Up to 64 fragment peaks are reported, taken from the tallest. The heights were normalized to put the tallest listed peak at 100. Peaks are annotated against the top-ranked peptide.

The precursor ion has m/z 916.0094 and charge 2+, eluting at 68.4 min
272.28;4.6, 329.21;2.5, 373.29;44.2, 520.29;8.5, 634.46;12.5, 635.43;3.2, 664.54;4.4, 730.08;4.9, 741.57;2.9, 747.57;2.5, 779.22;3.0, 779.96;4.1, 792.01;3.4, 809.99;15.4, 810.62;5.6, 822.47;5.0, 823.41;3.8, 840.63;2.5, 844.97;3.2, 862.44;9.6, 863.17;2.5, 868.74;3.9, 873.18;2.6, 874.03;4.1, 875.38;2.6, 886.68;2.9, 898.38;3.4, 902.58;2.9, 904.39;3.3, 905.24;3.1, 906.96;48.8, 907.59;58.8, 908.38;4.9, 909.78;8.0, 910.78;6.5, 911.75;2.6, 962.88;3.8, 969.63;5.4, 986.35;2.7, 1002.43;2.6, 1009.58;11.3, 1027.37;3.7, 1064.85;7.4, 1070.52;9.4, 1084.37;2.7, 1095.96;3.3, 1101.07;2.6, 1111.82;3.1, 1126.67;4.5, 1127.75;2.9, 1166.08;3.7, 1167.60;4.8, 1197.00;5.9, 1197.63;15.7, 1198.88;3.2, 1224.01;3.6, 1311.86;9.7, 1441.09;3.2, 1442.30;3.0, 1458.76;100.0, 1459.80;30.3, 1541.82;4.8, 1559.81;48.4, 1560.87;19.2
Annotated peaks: 272.28 is y2; 373.29 is y3; 520.29 is y4; 634.46 is y5; 747.57 is y6; 862.44 is y7; 1009.58 is y8; 1167.60 is y10; 809.99 is y14(2+); 664.54 is b6; 822.47 is b8; 969.63 is b9; 1197.63 is b11; 1311.86 is b12; 1458.76 is b13; 1559.81 is b14; 1541.82 is b14-H2O; 906.96 is prec-H2O(2+); 635.43 is y5 13C; 1459.80 is b13 13C; 1560.87 is b14 13C
Best match: VLPLLQSAFDLNFTPR 99%
Modified residues: none; Intensity explained: 65%; Bond coverage: 9 of 15; Peptide ends: one end was not made by the enzyme; Order not shown by the fragments: V1-L2, P3-Q6, S7-A8, P15-R16

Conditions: Conditions of this sample: organism: Glycine max (soybean). The protein sample was treated with trypsin for digestion. Acquisition was done on LTQ Orbitrap. The fragment scans are low resolution (about ±0.5 m/z).